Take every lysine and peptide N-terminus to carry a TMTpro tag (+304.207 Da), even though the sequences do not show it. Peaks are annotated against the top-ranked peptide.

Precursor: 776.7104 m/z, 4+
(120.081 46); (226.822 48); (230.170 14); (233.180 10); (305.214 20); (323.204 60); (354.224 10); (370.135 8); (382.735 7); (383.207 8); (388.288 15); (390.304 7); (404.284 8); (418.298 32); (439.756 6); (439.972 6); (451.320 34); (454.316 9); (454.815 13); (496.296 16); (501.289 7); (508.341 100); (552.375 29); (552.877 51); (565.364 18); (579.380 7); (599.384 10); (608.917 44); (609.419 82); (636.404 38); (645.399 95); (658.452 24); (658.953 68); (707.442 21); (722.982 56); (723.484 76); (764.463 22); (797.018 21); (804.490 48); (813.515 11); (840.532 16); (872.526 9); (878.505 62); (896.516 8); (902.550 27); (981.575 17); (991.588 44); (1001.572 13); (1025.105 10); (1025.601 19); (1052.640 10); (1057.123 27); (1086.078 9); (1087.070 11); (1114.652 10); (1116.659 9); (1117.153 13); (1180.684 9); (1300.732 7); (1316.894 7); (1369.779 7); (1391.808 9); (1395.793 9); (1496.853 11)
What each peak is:
* 120.081 = immonium F
* 305.214 = intact tag
* 323.204 = y3 2+
* 383.207 = PVW internal
* 390.304 = a1
* 418.298 = b1
* 451.320 = y1
* 501.289 = y6 2+
* 508.341 = y2
* 565.364 = b2
* 636.404 = b3
* 645.399 = y3
* 707.442 = b4
* 764.463 = b5
* 804.490 = b10 2+
* 813.515 = PSKPV internal
* 872.526 = y5
* 878.505 = b6
* 902.550 = b12 2+
* 991.588 = b7
* 1001.572 = y6
* 1057.123 = y13 2+
* 1114.652 = y7
* 1116.659 = b15 2+
* 1117.153 = b15 2+ iso1
* 1180.684 = b16 2+
* 1300.732 = y8
* 1496.853 = y10
Best match: LFAAGNLPSKPVWLEQVHGK, confident, 99%
Modifications: only the fixed ones; Cleavages seen: 16 of 19; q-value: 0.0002; Observed mass: 3102.812 Da

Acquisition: enzyme=trypsin. MS/MS acquired on Orbitrap Fusion Lumos.